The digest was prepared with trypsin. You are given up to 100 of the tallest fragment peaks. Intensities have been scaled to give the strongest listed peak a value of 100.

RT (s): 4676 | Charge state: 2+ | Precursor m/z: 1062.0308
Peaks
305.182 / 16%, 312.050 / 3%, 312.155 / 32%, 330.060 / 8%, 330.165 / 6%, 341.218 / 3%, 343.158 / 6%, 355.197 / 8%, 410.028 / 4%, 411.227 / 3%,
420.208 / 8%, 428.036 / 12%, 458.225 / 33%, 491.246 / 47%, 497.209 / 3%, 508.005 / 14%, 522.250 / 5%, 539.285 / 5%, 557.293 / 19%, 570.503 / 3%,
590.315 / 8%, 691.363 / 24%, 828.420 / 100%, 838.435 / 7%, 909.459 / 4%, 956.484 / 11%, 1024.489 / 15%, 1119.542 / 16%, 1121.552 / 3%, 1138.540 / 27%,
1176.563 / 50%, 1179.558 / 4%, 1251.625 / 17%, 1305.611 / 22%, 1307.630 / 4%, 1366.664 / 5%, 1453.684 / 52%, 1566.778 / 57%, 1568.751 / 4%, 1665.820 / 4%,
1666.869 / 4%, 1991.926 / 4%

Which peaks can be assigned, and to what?
1566.778: y_15, 1453.684: y_14, 491.246: y_5, 458.225: b_4, 312.155: b_3-H2O, 1138.540: y_11, 691.363: y_7, 557.293: b_5, 1251.625: y_12, 305.182: y_3, 1024.489: y_10, 590.315: y_6, 420.208: y_4, 838.435: y_8, 330.165: b_3, 343.158: int. DLN, 539.285: b_5-H2O, 909.459: y_9, 1665.820: y_16, 341.218: int. LQV

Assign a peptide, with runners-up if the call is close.
  DTLQVLSDLNDAFTVADTGK 99%

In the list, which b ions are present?
b3, b4 and b5.

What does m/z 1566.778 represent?
Ion y_15 is the peak at m/z 1566.778: the last 15 residues (LSDLNDAFTVADTGK), charge 1+.

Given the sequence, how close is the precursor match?
The expected m/z is 1062.0288, making the error +1.9 ppm.

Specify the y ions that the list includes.
y3, y4, y5, y6, y7, y8, y9, y10, y11, y12, y14, y15 and y16.